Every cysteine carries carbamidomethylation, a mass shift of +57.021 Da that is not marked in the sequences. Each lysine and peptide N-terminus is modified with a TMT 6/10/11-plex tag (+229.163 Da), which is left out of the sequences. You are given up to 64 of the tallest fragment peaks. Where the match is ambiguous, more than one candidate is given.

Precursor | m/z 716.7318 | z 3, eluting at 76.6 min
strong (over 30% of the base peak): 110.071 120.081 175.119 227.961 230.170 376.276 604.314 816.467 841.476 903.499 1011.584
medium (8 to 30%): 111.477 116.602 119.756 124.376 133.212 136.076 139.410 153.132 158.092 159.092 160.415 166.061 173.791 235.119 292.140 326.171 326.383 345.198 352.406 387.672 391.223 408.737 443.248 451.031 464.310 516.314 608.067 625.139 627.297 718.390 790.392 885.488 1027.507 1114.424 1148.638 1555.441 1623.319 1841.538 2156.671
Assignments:
- 175.119: y1+
- 516.314: y4+
- 841.476: y7+
- 1011.584: y9+
- 1148.638: y10+
- 604.314: b4+
- 816.467: b6+
- 903.499: b7+
- 158.092: y1-NH3+
- 885.488: b7-H2O+
- 235.119: int PH
- 292.140: int PHG
- 326.171: int PLD
- 110.071: imm H
- 230.170: tag ion
Top candidate: GTTDIVSPHGIPLDLLDR
Estimated confidence: 90%
Modifications: only the fixed ones; Formula: C92[13C]4H159N24[15N]O30; Theoretical neutral mass: 2147.1789 Da; Precursor error: -2.5 ppm; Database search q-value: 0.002; Protein: RuvB-like helicase 1 (pont, Q9VH07); Location: 340-357; Precursor neutral mass: 2147.174 Da; Stretches of unproven order: G1-D4, I5-V6, G10-I11, P12-D14, L15-D17

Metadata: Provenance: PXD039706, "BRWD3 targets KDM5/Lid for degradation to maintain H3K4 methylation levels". The sample originates from Drosophila melanogaster. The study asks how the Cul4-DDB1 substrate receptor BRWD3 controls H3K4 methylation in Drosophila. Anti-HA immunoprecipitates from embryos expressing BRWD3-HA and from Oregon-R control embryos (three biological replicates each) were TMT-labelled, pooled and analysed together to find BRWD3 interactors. Recorded for this sample: material: embryos; time: 18-24 h after egg laying; extract: anti-HA immunoprecipitation; mixed conditions: BRWD3-HA IP and Oregon-R control IP, 3 replicates each. Proteins were subjected to digestion with trypsin. How were the spectra acquired? On Orbitrap Fusion, using HCD.